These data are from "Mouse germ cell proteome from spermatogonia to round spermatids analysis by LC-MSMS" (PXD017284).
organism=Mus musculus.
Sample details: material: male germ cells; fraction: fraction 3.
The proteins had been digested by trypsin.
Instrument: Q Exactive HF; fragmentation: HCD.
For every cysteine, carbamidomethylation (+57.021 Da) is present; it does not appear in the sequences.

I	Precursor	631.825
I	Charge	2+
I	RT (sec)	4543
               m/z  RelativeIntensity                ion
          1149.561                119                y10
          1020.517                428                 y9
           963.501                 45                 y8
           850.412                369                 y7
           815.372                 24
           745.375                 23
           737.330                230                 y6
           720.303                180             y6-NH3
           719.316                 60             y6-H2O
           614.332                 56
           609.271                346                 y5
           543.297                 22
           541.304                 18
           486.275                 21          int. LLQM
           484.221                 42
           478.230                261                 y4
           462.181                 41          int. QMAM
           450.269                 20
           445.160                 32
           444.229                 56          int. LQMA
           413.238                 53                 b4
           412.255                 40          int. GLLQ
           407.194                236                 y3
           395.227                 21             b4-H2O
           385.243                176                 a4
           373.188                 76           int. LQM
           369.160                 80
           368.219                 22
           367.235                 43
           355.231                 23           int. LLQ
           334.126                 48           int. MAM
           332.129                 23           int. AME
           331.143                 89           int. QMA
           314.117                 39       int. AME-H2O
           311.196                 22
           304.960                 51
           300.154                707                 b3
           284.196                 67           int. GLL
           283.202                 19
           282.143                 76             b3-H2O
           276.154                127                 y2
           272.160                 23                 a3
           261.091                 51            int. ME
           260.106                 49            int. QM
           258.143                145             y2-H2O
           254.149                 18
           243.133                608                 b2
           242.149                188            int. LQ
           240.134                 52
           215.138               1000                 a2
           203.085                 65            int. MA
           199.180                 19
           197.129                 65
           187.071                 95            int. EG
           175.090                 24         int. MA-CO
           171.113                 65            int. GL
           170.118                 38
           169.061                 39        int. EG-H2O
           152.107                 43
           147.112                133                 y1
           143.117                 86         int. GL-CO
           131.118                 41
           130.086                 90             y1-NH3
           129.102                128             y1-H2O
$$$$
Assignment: LEGLLQMAMEK 0.99
Molecular formula: C54H95N13O17S2; Source protein: PNMA family member 6E (Pnma6e, A0A140LIU8); Neutral mass: 1261.635 Da; Order not shown by the fragments: none